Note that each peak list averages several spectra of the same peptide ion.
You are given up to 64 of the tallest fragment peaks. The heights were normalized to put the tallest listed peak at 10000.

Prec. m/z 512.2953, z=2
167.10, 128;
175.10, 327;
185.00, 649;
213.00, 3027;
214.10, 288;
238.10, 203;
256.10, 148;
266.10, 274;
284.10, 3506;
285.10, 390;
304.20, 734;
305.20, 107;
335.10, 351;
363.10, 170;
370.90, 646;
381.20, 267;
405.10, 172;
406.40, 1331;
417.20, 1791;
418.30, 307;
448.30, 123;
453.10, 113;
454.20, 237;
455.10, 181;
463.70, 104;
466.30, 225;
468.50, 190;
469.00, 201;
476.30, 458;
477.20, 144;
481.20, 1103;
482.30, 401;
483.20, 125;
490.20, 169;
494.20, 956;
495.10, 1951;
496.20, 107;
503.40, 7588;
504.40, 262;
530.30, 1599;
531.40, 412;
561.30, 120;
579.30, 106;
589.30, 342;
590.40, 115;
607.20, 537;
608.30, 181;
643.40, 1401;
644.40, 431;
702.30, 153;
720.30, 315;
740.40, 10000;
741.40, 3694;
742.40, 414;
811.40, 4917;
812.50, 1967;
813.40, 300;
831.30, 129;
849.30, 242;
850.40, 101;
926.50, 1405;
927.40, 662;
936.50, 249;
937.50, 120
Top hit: PDAPIILER
Posterior probability: 99%
Mods: none; Chemical formula: C46H78N12O14; Calculated mass: 1022.5760 Da; Explained intensity: 85%; Cleavages seen: 8 of 8; Source protein: Elongation factor G (fusA, P0A6M8); Location: 400-408; Organism: Escherichia coli; Residues whose order the peaks leave open: none
Assignments: 175.10 = y1, 185.00 = a2, 213.00 = b2, 266.10 = b3-H2O, 284.10 = b3, 304.20 = y2, 370.90 = y6^2+, 381.20 = b4, 406.40 = y7^2+, 417.20 = y3, 418.30 = y3 isotope, 466.30 = a5, 476.30 = b5-H2O, 477.20 = b5-H2O isotope, 494.20 = b5, 503.40 = parent-H2O^2+, 530.30 = y4, 531.40 = y4 isotope, 589.30 = b6-H2O, 590.40 = b6-H2O isotope, 607.20 = b6, 608.30 = b6 isotope, 643.40 = y5, 644.40 = y5 isotope, 720.30 = b7, 740.40 = y6, 741.40 = y6 isotope, 811.40 = y7, 812.50 = y7 isotope, 849.30 = b8, 850.40 = b8 isotope, 926.50 = y8, 927.40 = y8 isotope

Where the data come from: The material is from Escherichia coli. The fragments were produced by CID. Low-resolution MS/MS; allow 0.5 m/z on fragment masses.